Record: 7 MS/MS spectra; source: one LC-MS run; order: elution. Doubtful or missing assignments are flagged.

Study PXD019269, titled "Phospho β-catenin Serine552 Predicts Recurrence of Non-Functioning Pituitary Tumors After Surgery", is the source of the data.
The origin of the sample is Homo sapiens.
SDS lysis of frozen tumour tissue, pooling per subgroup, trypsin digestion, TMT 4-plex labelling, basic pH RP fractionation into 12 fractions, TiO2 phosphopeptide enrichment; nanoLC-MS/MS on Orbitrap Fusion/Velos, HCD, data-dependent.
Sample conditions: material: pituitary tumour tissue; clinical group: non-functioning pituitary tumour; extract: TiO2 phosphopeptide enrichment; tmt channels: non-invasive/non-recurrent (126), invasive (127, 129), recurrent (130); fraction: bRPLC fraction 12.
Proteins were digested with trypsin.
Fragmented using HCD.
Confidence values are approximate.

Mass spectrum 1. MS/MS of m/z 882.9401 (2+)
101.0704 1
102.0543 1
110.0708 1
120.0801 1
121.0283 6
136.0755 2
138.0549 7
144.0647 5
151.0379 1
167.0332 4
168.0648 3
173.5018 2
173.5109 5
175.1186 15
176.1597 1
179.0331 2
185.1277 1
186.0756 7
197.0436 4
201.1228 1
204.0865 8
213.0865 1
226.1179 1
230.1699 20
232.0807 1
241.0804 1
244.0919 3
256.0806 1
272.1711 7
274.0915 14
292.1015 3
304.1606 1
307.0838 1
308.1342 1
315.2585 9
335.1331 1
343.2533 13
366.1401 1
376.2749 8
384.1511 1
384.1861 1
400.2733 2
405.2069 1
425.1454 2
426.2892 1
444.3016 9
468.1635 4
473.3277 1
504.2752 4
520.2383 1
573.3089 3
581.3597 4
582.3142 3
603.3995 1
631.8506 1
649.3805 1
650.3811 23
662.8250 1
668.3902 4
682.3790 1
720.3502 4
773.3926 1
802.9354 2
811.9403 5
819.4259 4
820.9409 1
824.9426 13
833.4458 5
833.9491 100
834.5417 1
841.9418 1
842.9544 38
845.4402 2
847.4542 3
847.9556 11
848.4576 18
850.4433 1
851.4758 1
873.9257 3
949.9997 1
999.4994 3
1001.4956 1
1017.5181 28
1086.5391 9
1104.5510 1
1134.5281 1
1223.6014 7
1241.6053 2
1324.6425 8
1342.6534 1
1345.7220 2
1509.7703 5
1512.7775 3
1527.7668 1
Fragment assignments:
175.12 y1 +R
304.16 y2 +E
405.21 y3 +T
504.28 y4 +V
720.35 y6 +SQ(+0.98)
819.43 y7 +V
343.25 b1 +(+229.16)-I
444.30 b2 +T
581.36 b3 +H
668.39 b4 +S
999.50 y9-H3PO4
1086.54 y10-H3PO4
1223.60 y11-H3PO4
1324.64 y12-H3PO4
662.83 y12-H3PO4^2
426.29 b2-H2O
650.38 b4-H2O
582.31 b9-H3PO4^2
1342.65 b10-H2O
631.85 b10-H3PO4^2
682.38 b11-H3PO4^2
315.26 a1
833.95 parent-H3PO4^2
873.93 parent-H2O^2
201.12 internal VT
102.05 imm. E
110.07 imm. H
230.17 whole tag
Interpretation: (+229.16)-ITHSPT(+79.97)VSQ(+0.98)VTER, 0.70
Precursor neutral mass: 1763.866 Da

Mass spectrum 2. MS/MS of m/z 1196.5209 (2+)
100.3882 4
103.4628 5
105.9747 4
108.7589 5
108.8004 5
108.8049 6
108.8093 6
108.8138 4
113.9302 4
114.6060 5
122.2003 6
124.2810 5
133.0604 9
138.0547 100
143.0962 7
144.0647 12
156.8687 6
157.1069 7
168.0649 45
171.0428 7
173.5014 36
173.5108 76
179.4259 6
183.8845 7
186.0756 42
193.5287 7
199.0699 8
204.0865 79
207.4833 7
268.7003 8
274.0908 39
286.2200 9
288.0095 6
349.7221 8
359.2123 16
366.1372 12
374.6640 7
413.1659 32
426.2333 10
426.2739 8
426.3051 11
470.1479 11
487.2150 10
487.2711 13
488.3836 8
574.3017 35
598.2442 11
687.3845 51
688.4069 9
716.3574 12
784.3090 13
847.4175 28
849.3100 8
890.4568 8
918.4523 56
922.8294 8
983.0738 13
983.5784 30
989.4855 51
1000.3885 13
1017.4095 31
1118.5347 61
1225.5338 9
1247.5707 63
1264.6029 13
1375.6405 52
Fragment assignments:
133.06 y1 +N
849.31 y8
1017.41 y10 +PA
359.21 b1 +(+229.16)-E
487.27 b2 +Q
574.30 b3 +S
687.38 b4 +I
847.42 b5 +C(+57.02)
918.45 b6 +A
989.49 b7 +A
1118.53 b8 +E
1247.57 b9 +E
1375.64 b10 +Q
1000.39 y10-NH3
890.46 a6
413.17 internal PAED
598.24 internal PAEDGQ
Interpretation: (+229.16)-EQSIC(+57.02)AAEEQPAEDGQGETN, 0.99
PTMs: a TMT 6/10/11-plex tag on the N-terminus and carbamidomethylation on C5; Formula: C92[13C]4H151N26[15N]O42S; Precursor neutral mass: 2391.027 Da

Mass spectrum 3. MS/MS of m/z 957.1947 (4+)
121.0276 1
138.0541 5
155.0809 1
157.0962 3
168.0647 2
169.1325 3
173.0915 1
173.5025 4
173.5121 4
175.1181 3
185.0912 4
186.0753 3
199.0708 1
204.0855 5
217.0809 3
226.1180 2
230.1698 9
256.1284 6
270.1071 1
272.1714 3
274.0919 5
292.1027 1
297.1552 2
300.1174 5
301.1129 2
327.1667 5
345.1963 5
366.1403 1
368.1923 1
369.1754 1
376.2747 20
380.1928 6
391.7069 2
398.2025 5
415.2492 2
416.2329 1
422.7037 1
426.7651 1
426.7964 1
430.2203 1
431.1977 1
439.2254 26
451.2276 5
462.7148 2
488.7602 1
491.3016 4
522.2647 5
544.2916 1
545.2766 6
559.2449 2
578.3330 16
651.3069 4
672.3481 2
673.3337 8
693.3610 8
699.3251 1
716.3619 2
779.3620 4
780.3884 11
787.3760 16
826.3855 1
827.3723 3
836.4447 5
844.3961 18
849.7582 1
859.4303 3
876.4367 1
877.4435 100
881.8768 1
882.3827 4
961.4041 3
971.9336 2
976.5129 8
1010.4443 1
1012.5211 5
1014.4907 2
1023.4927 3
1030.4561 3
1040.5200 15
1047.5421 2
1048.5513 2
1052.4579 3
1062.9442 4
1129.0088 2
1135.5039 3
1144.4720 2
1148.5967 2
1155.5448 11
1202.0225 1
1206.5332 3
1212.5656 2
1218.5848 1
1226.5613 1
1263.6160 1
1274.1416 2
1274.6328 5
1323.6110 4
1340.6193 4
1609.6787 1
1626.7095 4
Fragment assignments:
376.27 y1 +K(+229.16)
491.30 y2 +D
578.33 y3 +S
693.36 y4 +D
780.39 y5 +S
877.44 y6 +P
439.23 y6^2
976.51 y7 +V
488.76 y7^2
1047.54 y8 +A
1148.60 y9 +T
1263.62 y10 +D
1023.49 y18^2
345.20 b1 +(+229.16)-N(+0.98)
416.23 b2 +A
545.28 b3 +E
673.33 b4 +Q
787.38 b5 +N
844.40 b6 +G
1040.52 b8 +PV
1155.54 b9 +D
1212.57 b10 +G
1340.62 b11 +Q
1626.71 b14 +GDN
859.43 y6-H2O
430.22 y6-H2O^2
1014.49 y18-H2O^2
826.39 b6-H2O
827.37 b6-NH3
1609.68 b14-NH3
1012.52 a8
155.08 internal GP
157.10 internal PS-CO
173.09 internal TA
185.09 internal PS
199.07 internal TD-H2O
217.08 internal TD
226.12 internal PQ
297.16 internal PQA
300.12 internal PSD
301.11 internal DGQ
368.19 internal NGPV
369.18 internal GPVD
380.19 internal PGPQ
451.23 internal PGPQA
522.26 internal PGPQAA
230.17 whole tag
1048.55 y8 isotope
Interpretation: (+229.16)-N(+0.98)AEQNGPVDGQGDNPGPQAAEQGTDTAVPSDSDK(+229.16), 0.90; or (+229.16)-NAEQN(+0.98)GPVDGQGDNPGPQAAEQGTDTAVPSDSDK(+229.16), 0.05
The doubt is over which residue is modified.
PTMs: a TMT 6/10/11-plex tag on the N-terminus, deamidation on N1 and a TMT 6/10/11-plex tag on K34; Formula: C150[13C]8H247N43[15N]2O65; Precursor neutral mass: 3824.750 Da

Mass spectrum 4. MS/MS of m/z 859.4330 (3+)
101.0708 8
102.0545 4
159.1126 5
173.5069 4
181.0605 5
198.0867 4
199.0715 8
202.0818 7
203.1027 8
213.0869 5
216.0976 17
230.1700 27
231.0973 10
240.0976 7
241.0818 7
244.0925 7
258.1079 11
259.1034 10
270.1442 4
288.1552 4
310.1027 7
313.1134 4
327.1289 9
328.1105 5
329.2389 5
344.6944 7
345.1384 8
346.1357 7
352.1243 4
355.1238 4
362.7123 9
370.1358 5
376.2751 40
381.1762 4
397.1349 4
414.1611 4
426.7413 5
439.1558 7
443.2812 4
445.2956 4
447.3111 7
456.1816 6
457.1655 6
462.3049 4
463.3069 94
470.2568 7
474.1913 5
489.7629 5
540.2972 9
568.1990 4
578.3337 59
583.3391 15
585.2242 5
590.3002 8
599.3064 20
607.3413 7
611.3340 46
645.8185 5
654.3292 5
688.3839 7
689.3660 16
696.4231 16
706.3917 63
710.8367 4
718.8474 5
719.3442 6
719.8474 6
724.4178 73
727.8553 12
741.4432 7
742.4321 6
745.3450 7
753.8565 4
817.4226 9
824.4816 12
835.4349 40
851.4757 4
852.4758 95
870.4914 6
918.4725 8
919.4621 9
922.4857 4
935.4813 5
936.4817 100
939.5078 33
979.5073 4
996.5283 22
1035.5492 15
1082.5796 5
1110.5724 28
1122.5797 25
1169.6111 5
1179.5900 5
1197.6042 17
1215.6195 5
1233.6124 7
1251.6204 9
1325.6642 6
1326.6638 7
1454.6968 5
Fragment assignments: no assignments
Interpretation: no reliable match
Precursor neutral mass: 2575.277 Da

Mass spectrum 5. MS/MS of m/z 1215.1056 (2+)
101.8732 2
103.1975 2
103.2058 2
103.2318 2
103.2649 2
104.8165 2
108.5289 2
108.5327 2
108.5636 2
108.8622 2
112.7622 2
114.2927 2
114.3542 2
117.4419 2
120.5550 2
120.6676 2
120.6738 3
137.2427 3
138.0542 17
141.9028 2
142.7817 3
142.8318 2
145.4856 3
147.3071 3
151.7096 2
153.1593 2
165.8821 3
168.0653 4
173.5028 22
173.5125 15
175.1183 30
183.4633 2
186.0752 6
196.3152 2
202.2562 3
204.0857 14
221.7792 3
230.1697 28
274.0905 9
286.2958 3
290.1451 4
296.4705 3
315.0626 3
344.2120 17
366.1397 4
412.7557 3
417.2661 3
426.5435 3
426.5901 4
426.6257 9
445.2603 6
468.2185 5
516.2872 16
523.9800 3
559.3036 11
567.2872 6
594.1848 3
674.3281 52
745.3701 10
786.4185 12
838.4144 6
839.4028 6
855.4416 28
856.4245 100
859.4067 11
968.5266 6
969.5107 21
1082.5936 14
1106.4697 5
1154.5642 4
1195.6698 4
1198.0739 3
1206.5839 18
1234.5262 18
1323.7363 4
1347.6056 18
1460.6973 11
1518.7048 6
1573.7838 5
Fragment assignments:
175.12 y1 +R
290.15 y2 +N(+0.98)
856.42 y7
969.51 y8 +I
1082.59 y9 +I
1195.67 y10 +I
1323.74 y11 +Q
344.21 b1 +(+229.16)-N
445.26 b2 +T
559.30 b3 +N
674.33 b4 +D
745.37 b5 +A
859.41 b6 +N
1106.47 b8 +SC(+57.02)
1234.53 b9 +Q
1347.61 b10 +I
1460.70 b11 +I
1573.78 b12 +I
839.40 y7-NH3
417.27 a2
1206.58 parent-NH3^2
468.22 internal PQNQ
567.29 internal PQNQV
230.17 whole tag
Interpretation: (+229.16)-NTNDANSC(+57.02)QIIIPQNQVN(+0.98)R, 0.60; or (+229.16)-NTNDANSC(+57.02)QIIIPQN(+0.98)QVNR, 0.35
The doubt is over which residue is modified.
Precursor neutral mass: 2428.197 Da

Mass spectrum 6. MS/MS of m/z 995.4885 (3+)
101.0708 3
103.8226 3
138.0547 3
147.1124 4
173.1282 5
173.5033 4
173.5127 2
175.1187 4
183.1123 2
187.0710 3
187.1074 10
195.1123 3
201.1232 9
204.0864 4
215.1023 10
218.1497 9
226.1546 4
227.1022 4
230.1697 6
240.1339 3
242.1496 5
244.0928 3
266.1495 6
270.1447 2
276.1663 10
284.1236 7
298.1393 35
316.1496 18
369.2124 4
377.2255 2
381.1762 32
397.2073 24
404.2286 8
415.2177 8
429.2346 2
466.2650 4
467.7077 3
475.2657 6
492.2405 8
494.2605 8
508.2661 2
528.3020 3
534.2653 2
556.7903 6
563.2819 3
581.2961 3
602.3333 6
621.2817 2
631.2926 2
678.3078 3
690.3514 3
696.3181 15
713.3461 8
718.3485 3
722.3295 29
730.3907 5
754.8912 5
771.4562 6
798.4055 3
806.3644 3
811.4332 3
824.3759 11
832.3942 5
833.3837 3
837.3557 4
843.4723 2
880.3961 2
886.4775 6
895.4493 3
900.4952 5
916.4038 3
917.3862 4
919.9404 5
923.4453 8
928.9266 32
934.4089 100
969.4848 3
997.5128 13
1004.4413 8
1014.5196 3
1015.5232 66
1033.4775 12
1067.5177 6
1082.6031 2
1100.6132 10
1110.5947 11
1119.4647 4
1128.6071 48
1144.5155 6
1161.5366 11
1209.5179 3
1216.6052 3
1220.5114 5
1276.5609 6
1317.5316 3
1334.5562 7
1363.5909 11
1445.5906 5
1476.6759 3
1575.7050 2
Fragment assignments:
175.12 y1 +R
276.17 y2 +T
492.24 y4 +SE
621.28 y5 +E
722.33 y6 +T
837.36 y7 +D
934.41 y8 +P
467.71 y8^2
1033.48 y9 +V
1161.54 y10 +Q
1276.56 y11 +D
1363.59 y12 +S
1476.68 y13 +L
880.40 y16^2 +PAD
928.93 y17^2 +P
187.07 b2 +EG
771.46 b5 +VQK(+229.16)
900.50 b6 +E
1015.52 b7 +D
508.27 b7^2
1128.61 b8 +I
754.89 b12^2
811.43 b13^2 +L
916.40 y8-H2O
917.39 y8-NH3
1144.52 y10-NH3
377.23 b5-H2O^2
997.51 b7-H2O
1110.59 b8-H2O
1100.61 a8
173.13 internal LS-CO
183.11 internal LS-H2O
195.11 internal PP
201.12 internal LS
244.09 internal DQ
266.15 internal PPA
284.12 internal PAD
298.14 internal DLS-H2O
316.15 internal DLS
381.18 internal PPAD
397.21 internal PADL
494.26 internal PPADL
602.33 internal K(+229.16)ED
730.39 internal QK(+229.16)ED
101.07 imm. Q
230.17 whole tag
Interpretation: EGVQK(+229.16)EDIPPADLSDQVPDTESETR, 0.99
PTMs: a TMT 6/10/11-plex tag on K5; Formula: C122[13C]4H203N32[15N]O50; Precursor neutral mass: 2983.444 Da

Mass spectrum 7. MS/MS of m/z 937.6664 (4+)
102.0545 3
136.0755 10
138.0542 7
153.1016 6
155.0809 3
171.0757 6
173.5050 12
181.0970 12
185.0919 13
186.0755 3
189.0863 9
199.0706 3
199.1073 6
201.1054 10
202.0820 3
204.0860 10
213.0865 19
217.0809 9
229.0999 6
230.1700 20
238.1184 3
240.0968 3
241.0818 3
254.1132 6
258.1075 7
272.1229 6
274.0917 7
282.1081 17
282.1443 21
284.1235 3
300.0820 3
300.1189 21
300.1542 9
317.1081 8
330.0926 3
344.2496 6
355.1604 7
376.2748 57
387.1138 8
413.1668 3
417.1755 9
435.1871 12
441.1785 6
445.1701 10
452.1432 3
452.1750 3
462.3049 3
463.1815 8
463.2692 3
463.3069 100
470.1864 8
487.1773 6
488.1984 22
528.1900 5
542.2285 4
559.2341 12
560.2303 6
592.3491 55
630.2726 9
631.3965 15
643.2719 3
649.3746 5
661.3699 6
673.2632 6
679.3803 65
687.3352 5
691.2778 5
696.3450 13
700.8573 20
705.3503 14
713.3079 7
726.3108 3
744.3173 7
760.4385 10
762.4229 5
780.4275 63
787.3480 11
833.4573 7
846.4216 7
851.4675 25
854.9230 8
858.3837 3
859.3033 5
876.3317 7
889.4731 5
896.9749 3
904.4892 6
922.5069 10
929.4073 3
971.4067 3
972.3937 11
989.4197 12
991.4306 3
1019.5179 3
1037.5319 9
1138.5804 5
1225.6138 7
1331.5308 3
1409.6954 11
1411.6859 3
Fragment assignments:
376.27 y1 +K(+229.16)
463.31 y2 +S
592.35 y3 +E
679.38 y4 +S
780.43 y5 +T
851.47 y6 +A
922.51 y7 +A
1037.53 y8 +D
1138.58 y9 +T
1225.61 y10 +S
1409.70 y12 +PS
705.35 y12^2
854.92 y15^2 +PTT
202.08 b2 +SN
317.11 b3 +D
876.33 b8
989.42 b9 +L
661.37 y4-H2O
762.42 y5-H2O
833.46 y6-H2O
904.49 y7-H2O
1019.52 y8-H2O
696.35 y12-H2O^2
300.08 b3-NH3
387.11 b4-NH3
487.18 b5-H2O
859.30 b8-NH3
971.41 b9-H2O
972.39 b9-NH3
1331.53 b13-H2O
171.08 internal ST-H2O
181.10 internal TP-H2O
185.09 internal PS
189.09 internal ST
199.07 internal TD-H2O
199.11 internal TP
201.11 internal PM-CO
213.09 internal PD
217.08 internal TD
229.10 internal PM
240.10 internal EQ-H2O
254.11 internal PSS-H2O
258.11 internal EQ
272.12 internal PSS
282.11 internal PDS-H2O
282.14 internal PTT-H2O
300.12 internal PDS
300.15 internal PTT
441.18 internal PMPD
463.18 internal PDSY
488.20 internal PSSTD
559.23 internal PSSTDA
560.23 internal PDSYP
691.28 internal PMPDSY
102.05 imm. E
136.08 imm. Y
230.17 whole tag
Interpretation: SNDSTEQNLSDGTPMPDSYPTTPSSTDAATSESK(+229.16), 0.90
PTMs: a TMT 6/10/11-plex tag on K34; Formula: C149[13C]4H240N39[15N]O67S; Precursor neutral mass: 3746.636 Da